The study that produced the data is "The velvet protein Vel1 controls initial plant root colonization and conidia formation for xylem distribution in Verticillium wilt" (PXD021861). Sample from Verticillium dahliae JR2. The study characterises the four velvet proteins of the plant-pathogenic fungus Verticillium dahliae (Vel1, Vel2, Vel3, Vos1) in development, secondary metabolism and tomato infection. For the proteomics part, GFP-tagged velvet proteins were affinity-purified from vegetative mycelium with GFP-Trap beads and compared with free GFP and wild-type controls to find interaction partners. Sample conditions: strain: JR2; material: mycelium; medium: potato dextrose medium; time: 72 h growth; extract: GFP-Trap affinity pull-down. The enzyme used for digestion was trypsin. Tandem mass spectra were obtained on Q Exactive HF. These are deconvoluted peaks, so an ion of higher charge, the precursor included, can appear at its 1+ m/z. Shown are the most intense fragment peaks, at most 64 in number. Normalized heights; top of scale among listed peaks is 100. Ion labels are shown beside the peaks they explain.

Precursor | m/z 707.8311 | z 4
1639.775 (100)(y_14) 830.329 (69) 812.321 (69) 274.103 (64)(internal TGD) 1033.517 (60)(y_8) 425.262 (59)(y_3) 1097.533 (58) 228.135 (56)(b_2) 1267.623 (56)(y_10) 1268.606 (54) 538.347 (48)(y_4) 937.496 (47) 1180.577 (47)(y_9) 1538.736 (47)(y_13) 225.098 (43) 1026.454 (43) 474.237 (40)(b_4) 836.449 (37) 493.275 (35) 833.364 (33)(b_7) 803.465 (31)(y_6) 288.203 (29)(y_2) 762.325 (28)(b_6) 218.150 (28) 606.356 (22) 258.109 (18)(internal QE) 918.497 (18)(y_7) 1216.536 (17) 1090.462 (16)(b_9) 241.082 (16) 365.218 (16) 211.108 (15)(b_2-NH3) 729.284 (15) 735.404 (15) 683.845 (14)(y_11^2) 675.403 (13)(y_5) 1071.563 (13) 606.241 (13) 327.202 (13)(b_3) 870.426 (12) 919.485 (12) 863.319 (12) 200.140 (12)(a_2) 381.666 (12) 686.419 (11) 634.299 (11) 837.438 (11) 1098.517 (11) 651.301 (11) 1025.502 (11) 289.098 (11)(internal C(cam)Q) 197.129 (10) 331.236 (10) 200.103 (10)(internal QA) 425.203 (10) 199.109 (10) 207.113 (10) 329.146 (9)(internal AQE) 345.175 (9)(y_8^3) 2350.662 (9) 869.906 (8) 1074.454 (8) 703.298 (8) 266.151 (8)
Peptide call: VQVM(ox)C(cam)QAQEVTGDVSFDDQHLHLR
Posterior probability: 0.99
Modifications: oxidation on M4 and carbamidomethylation on C5; Theoretical neutral mass: 2827.3018 Da; Precursor mass error: -2.3 ppm; Matched intensity: 51%; Species: Verticillium dahliae